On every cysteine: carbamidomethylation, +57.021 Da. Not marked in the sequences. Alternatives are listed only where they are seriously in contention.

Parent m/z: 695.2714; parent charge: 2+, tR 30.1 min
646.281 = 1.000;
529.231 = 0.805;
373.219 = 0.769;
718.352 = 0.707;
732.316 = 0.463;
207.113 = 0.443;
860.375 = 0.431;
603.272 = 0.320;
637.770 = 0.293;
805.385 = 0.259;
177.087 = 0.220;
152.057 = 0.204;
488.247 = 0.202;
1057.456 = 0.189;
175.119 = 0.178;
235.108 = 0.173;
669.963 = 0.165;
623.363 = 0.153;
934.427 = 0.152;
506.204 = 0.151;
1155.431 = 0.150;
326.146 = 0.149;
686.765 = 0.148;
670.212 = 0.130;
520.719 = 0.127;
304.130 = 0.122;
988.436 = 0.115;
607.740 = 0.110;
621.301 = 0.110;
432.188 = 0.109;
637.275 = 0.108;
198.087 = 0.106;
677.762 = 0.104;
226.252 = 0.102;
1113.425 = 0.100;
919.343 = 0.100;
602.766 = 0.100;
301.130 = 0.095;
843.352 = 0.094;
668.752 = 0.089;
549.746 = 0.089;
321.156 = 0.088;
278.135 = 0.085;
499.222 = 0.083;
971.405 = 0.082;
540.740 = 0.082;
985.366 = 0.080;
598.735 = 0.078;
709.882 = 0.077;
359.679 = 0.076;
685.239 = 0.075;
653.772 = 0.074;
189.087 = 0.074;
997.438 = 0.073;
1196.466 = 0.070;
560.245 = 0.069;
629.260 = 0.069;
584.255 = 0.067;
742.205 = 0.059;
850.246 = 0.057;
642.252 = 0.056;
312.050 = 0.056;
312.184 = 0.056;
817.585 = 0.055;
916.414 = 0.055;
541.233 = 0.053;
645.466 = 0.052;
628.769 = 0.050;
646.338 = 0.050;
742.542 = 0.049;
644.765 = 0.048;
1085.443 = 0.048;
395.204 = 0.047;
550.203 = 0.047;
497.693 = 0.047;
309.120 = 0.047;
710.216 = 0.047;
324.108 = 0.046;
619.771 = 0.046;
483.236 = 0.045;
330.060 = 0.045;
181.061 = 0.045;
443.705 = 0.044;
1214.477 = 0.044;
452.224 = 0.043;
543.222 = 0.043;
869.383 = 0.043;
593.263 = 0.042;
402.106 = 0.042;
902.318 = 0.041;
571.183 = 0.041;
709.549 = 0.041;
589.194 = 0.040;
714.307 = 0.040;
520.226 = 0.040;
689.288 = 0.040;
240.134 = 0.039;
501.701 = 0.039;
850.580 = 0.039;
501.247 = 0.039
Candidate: SFS[+79.9663]QQEDDPTR
Chance of being right: 99%
Elemental formula: C53H81N16O26P; Monoisotopic mass: 1388.5246 Da; Precursor mass error: +2.7 ppm; Intensity explained: 47%; Cleavages seen: 8 of 10; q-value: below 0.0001
Annotated peaks:
y1	175.119
y3	373.219
y4	488.247
y5	603.272
y6	732.316
y7	860.375
y8	988.436
y9	1155.431
b2	235.108
b3	402.106
y6-H2O	714.307
y7-NH3	843.352
y8-NH3	971.405
y9-H3PO4	1057.456
y9-H3PO4^2+	529.231
y10-H3PO4^2+	602.766
b3-H3PO4	304.130
b4-H3PO4	432.188
b5-H3PO4	560.245
b6-H3PO4	689.288
b8-H3PO4	919.343
a2	207.113
precursor-H3PO4^2+	646.281

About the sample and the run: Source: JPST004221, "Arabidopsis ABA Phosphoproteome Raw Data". The sample material stems from Arabidopsis thaliana. Digest: trypsin. MS2 spectra: HCD, acquired on Q Exactive.